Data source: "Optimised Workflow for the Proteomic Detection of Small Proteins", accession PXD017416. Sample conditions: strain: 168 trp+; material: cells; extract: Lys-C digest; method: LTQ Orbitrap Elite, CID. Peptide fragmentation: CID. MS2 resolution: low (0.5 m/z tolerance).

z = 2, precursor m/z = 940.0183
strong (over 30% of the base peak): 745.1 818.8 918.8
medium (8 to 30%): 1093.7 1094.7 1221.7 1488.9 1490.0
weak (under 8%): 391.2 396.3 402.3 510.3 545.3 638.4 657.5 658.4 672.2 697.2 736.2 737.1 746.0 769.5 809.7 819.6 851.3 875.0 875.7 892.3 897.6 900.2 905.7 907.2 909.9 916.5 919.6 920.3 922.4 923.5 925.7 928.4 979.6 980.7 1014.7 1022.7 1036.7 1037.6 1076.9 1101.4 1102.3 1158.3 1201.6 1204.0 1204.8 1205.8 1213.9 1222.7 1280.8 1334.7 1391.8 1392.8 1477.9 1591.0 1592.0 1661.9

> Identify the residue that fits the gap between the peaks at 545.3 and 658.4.
The peaks are 113.1 apart, matching leucine or isoleucine (L/I) with residue mass 113.1.

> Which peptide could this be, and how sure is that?
(+43.01)-SIFPGIQGGPLMHVIAAK 85%

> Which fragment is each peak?
391.2 → b3
402.3 → y4
545.3 → b5
638.4 → y6
658.4 → b6
745.1 → y15^2+
818.8 → y16^2+
875.0 → y17^2+
1036.7 → y10
1037.6 → y10 M+1
1093.7 → y11
1094.7 → y11 M+1
1204.8 → y12-17
1205.8 → y12-17 M+1
1221.7 → y12
1222.7 → y12 M+1
1334.7 → y13
1391.8 → y14
1392.8 → y14 M+1
1488.9 → y15
1490.0 → y15 M+1
1661.9 → b16

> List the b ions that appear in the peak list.
b3, b5, b6 and b16.

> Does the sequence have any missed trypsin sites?
None were missed.

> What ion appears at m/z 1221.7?
The peak at m/z 1221.7 is assigned to y12, which represents the last 12 residues (QGGPLMHVIAAK), charge 1+.